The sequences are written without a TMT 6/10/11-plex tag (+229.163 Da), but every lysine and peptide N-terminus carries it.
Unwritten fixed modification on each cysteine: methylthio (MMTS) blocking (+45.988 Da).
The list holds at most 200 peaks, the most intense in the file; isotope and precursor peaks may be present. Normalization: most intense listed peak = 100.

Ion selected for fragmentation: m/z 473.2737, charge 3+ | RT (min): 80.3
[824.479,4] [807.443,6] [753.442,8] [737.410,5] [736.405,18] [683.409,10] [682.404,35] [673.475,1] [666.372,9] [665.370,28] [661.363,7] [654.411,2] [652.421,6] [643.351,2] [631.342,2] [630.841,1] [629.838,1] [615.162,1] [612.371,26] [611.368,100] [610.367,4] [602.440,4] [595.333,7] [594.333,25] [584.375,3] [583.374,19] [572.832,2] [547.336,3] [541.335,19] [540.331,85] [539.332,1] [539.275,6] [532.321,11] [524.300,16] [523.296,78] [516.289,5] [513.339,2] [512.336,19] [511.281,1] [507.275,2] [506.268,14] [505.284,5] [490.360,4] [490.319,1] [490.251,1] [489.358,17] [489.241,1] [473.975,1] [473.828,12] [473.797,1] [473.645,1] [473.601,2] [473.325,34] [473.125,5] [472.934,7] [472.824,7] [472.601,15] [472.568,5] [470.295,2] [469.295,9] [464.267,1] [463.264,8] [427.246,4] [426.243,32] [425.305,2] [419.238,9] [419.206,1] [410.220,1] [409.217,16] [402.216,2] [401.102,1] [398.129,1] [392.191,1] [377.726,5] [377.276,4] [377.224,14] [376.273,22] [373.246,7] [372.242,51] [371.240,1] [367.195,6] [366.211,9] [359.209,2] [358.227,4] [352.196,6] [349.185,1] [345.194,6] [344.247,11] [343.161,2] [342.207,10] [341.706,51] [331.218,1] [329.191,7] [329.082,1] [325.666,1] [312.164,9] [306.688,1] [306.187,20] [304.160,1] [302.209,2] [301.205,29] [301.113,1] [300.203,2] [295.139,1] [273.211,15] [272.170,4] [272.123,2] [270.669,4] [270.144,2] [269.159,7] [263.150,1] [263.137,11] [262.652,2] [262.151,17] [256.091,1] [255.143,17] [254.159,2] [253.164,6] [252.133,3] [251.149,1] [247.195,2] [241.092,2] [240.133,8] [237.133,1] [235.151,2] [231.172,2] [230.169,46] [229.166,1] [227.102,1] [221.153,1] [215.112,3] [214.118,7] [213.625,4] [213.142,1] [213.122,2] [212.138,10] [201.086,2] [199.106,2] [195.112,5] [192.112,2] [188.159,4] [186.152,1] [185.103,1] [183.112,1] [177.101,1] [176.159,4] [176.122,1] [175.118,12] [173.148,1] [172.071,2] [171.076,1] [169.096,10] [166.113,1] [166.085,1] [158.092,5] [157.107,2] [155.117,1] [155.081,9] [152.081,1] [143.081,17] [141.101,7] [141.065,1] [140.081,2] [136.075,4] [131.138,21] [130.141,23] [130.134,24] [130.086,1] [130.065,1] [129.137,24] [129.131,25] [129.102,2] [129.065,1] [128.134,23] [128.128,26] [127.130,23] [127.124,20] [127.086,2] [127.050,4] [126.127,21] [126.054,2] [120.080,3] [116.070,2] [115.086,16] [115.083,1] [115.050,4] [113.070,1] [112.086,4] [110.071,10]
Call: AAPAAAAAAPPGPR (99%)
PTMs: only the fixed ones
Calculated mass: 1416.8040 Da
Error: -3.4 ppm
Matched intensity: 70%
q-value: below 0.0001
Source protein: Dihydrolipoyllysine-residue acetyltransferase component of pyruvate dehydrogenase complex, mitochondrial (Dlat, P08461)
Residues: 383-396
Organism: Rattus norvegicus
Observed mass: 1416.799 Da
Order not shown by the fragments: none
What each peak is: 175.118 is y1 | 272.170 is y2 | 329.191 is y3 | 426.243 is y4 | 213.625 is y4^2+ | 523.296 is y5 | 262.151 is y5^2+ | 594.333 is y6 | 665.370 is y7 | 736.405 is y8 | 807.443 is y9 | 301.205 is b1 | 372.242 is b2 | 469.295 is b3 | 540.331 is b4 | 611.368 is b5 | 682.404 is b6 | 753.442 is b7 | 824.479 is b8 | 157.107 is y1-H2O | 158.092 is y1-NH3 | 254.159 is y2-H2O | 255.143 is y2-NH3 | 312.164 is y3-NH3 | 409.217 is y4-NH3 | 506.268 is y5-NH3 | 273.211 is a1 | 344.247 is a2 | 512.336 is a4 | 583.374 is a5 | 654.411 is a6 | 115.086 is internal AA-CO | 127.086 is internal PG-CO | 141.101 is internal AP-CO | 143.081 is internal AA | 155.081 is internal PG | 169.096 is internal AP | 195.112 is internal PP | 214.118 is internal AAA | 240.133 is internal APA | 252.133 is internal PPG | 349.185 is internal PPGP | 112.086 is immonium R-NH3 | 230.169 is whole tag | 126.127 is reporter ion | 127.124 is reporter ion | 127.130 is reporter ion | 128.128 is reporter ion | 128.134 is reporter ion | 129.131 is reporter ion | 129.137 is reporter ion | 130.134 is reporter ion | 130.141 is reporter ion | 131.138 is reporter ion | 176.122 is y1 isotope | 231.172 is whole tag isotope | 262.652 is y5^2+ isotope | 302.209 is b1 isotope | 373.246 is b2 isotope | 410.220 is y4-NH3 isotope | 427.246 is y4 isotope | 470.295 is b3 isotope | 507.275 is y5-NH3 isotope | 513.339 is a4 isotope | 524.300 is y5 isotope | 541.335 is b4 isotope | 584.375 is a5 isotope | 595.333 is y6 isotope | 612.371 is b5 isotope | 666.372 is y7 isotope | 683.409 is b6 isotope | 737.410 is y8 isotope

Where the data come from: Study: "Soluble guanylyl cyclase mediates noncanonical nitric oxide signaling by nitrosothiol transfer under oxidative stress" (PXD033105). Organisms in this study: Mus musculus and Rattus norvegicus. Digestion: trypsin. Note that the instrument was Q Exactive HF.